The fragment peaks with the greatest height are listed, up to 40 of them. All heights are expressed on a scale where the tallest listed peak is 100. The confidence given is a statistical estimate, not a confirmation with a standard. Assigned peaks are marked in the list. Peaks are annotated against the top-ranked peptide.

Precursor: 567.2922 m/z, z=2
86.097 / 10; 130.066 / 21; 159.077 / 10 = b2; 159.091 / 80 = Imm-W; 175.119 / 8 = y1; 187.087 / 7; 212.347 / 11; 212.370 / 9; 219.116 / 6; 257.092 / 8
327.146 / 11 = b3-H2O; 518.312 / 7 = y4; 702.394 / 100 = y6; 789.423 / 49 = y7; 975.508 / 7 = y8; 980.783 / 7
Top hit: GTWSPSPVFR
Probability: 99%
Modified residues: none
Molecular formula: C53H76N14O14
Monoisotopic mass: 1132.5665 Da
Cleavages seen: 5 of 9
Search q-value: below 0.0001
Protein match: Phosphoribosylformylglycinamidine cyclo-ligase (purM, A0A4Y4B8Z0)
Protein positions: 277-286
Order not fixed by the main ion series: G1-T2, P5-S6, P7-F9

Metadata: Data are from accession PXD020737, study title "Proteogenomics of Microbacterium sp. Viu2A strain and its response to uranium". This sample is of Microbacterium sp. origin. The sample: strain: Viu2A. Digestion protease: trypsin. The spectra were recorded on Q Exactive HF.